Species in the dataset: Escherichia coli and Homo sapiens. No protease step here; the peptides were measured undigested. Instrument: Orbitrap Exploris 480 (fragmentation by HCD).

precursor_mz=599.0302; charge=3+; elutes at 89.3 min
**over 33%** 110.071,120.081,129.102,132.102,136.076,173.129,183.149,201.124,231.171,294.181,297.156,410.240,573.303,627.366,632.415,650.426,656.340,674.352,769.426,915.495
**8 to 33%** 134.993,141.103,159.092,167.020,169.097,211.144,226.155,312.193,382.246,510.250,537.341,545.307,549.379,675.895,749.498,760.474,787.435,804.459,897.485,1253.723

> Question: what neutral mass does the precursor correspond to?
1794.069 Da, which is the difference m/z − 1.00728 multiplied by 3.

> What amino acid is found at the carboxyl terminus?
Leucine or isoleucine [L/I].

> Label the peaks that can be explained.
132.10 y1, 136.08 imm(Y), 141.10 a2, 169.10 b2, 173.13 int(TV-CO), 183.15 int(LP-CO), 201.12 int(TV), 211.14 int(LP), 226.16 int(PK), 231.17 y2, 294.18 int(PIT-H2O), 297.16 b3, 312.19 int(PIT), 382.25 a4, 410.24 b4, 545.31 a5, 549.38 int(PKLPI), 573.30 b5, 627.37 b11++, 650.43 int(PKLPIT), 656.34 b6-H2O, 674.35 b6, 675.90 b12++, 769.43 b7-H2O, 787.44 b7, 897.49 b8-H2O, 915.50 b8, 1253.72 b11

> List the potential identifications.
PAQLYTLQPKLPITVL
Match confidence: 0.99
Competing matches: none in contention